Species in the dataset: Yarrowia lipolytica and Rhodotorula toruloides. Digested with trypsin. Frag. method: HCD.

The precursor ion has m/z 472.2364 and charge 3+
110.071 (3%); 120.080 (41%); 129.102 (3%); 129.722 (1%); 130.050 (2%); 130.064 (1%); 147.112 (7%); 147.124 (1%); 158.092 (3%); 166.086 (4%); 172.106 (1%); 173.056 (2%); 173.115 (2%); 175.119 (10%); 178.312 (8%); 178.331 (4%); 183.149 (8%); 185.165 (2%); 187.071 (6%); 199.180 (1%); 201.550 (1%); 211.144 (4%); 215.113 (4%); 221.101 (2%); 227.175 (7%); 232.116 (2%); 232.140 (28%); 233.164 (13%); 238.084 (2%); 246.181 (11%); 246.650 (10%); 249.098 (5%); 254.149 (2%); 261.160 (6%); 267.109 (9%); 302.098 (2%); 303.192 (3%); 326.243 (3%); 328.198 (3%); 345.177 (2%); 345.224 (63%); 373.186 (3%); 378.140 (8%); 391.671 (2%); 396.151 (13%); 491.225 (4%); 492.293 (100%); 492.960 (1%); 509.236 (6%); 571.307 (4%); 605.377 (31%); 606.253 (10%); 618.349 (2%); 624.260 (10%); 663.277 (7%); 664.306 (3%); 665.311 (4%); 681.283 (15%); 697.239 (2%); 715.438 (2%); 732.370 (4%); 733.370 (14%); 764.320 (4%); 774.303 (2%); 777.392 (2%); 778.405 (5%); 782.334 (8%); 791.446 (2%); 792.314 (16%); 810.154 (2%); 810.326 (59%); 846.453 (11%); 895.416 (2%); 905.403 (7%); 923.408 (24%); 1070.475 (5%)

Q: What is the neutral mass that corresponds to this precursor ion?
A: With 1.00728 as the proton mass, (m/z − 1.00728) × 3 = 1413.687 Da.

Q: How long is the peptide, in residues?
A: 12 residues in total.

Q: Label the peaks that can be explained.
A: {"175.119": "y(1)", "232.140": "y(2)", "345.224": "y(3)", "173.115": "y(3)^2", "492.293": "y(4)", "246.650": "y(4)^2", "605.377": "y(5)", "303.192": "y(5)^2", "791.446": "y(7)", "267.109": "b(2)", "396.151": "b(3)", "509.236": "b(4)", "624.260": "b(5)", "681.283": "b(6)", "810.326": "b(7)", "923.408": "b(8)", "1070.475": "b(9)", "158.092": "y(1)-NH3", "215.113": "y(2)-NH3", "328.198": "y(3)-NH3", "249.098": "b(2)-H2O", "378.140": "b(3)-H2O", "491.225": "b(4)-H2O", "606.253": "b(5)-H2O", "663.277": "b(6)-H2O", "792.314": "b(7)-H2O", "905.403": "b(8)-H2O", "782.334": "a(7)", "895.416": "a(8)", "173.056": "internal DG", "187.071": "internal GE", "233.164": "internal LF-CO", "261.160": "internal LF", "302.098": "internal DGE", "110.071": "H immonium", "120.080": "F immonium"}

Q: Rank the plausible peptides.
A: EHELDGELFLGR
ID confidence: firm

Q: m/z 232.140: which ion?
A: The peak at m/z 232.140 belongs to y(2), i.e. the last 2 residues (GR), charge 1+.

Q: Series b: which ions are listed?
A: b2, b3, b4, b5, b6, b7, b8 and b9.